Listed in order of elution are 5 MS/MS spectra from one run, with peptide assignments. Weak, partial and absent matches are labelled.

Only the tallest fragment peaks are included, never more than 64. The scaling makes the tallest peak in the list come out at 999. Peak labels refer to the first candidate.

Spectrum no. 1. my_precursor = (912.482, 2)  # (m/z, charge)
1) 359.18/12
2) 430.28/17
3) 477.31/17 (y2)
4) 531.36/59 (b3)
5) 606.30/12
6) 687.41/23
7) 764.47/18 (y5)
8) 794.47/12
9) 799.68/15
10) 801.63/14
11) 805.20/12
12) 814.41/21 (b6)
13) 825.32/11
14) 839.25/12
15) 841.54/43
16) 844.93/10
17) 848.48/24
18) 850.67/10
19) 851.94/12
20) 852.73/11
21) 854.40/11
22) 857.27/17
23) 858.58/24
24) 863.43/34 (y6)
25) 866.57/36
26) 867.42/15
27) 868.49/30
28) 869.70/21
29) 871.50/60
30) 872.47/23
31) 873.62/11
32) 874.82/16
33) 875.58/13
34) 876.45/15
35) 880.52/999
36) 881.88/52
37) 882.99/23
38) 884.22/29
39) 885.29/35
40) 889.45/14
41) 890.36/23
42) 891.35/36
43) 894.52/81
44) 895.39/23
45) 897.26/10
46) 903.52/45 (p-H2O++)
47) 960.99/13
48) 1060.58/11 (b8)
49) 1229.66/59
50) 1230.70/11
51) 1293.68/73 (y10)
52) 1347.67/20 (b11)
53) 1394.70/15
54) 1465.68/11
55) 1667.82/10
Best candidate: [TMT6plex]-EATPGEM[Oxidation]VSAETK[TMT6plex]
How sure: 90%
Competing matches: none in contention

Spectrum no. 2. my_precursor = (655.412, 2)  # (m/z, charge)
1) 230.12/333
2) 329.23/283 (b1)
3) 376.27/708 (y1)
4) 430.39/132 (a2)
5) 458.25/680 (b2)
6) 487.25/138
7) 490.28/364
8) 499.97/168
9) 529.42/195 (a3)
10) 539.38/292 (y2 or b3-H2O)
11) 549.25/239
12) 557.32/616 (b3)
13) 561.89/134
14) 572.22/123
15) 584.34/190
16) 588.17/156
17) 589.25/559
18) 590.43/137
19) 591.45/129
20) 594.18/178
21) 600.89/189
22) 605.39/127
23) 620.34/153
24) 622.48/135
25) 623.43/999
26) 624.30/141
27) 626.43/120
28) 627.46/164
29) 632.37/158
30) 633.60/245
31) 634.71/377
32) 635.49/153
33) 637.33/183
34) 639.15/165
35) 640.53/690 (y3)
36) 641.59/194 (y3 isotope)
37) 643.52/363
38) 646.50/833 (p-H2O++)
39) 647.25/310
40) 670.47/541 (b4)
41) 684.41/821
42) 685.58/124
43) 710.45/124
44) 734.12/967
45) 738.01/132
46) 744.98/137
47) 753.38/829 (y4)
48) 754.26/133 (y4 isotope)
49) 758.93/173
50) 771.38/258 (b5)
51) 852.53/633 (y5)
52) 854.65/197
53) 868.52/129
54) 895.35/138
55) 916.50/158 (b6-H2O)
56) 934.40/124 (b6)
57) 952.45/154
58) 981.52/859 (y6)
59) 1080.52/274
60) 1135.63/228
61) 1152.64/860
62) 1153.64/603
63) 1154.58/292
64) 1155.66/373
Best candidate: [TMT6plex]-VEVLTYK[TMT6plex]
How sure: 99%
Competing matches: none in contention

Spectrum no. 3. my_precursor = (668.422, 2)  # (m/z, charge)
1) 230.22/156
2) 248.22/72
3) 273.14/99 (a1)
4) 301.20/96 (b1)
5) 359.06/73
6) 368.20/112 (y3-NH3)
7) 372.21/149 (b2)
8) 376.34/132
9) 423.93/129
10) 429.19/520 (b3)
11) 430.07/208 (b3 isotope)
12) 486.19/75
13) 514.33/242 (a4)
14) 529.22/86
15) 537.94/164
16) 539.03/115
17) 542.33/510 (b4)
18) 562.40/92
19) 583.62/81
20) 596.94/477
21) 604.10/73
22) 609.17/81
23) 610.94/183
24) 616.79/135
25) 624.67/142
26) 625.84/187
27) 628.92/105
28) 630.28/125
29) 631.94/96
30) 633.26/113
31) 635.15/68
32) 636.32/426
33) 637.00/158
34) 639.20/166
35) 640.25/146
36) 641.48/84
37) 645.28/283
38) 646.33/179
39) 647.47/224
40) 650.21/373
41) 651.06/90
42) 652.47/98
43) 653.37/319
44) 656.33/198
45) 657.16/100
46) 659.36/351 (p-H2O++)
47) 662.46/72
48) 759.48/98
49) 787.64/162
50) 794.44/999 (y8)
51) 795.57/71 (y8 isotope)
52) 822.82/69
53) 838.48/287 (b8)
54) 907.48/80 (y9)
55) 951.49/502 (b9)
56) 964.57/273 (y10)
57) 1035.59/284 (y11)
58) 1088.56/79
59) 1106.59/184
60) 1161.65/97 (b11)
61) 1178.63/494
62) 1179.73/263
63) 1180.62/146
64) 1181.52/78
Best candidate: [TMT6plex]-AAGLPGAALPLR
How sure: 99%
Competing matches: none in contention

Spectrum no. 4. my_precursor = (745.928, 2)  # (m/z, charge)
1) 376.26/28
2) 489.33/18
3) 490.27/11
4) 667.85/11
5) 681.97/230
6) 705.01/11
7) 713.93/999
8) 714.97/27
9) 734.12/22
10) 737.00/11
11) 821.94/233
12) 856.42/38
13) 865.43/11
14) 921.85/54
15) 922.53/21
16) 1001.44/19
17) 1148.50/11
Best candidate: [TMT6plex]-LM[Oxidation]PWVLAM[Oxidation]IR
How sure: 60%
Competing matches: other [40%]

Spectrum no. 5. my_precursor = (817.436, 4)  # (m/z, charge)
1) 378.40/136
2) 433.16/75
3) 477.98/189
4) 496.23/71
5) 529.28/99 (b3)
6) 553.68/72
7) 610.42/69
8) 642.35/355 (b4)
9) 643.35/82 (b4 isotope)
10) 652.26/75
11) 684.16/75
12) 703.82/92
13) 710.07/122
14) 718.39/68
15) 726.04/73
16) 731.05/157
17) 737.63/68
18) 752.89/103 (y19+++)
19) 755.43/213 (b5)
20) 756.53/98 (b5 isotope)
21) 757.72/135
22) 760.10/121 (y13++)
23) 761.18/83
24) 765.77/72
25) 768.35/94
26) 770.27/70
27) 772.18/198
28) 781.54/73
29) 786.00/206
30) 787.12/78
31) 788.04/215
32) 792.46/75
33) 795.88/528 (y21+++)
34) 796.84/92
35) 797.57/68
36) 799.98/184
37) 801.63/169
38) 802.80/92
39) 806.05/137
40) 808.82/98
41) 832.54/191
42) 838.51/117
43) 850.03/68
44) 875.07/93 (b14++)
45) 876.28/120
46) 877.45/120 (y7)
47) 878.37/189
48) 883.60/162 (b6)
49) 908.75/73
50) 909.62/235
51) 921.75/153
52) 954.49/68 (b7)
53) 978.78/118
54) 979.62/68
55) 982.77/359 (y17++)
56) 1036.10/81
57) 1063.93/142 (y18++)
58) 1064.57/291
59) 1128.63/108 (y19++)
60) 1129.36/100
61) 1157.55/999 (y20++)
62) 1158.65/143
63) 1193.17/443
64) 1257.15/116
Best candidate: [TMT6plex]-EAVLIQAGEYM[Oxidation]GQLLEQASLHFFVTAR
How sure: 99%
Competing matches: none in contention

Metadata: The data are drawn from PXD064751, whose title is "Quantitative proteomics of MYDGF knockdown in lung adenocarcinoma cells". In terms of species, the sample is from Homo sapiens. The proteins were cleaved with trypsin. The fragmentation method was CID, and the measurements were made on Orbitrap Fusion Lumos. Fragments were measured at unit resolution, so match them within 0.5 m/z.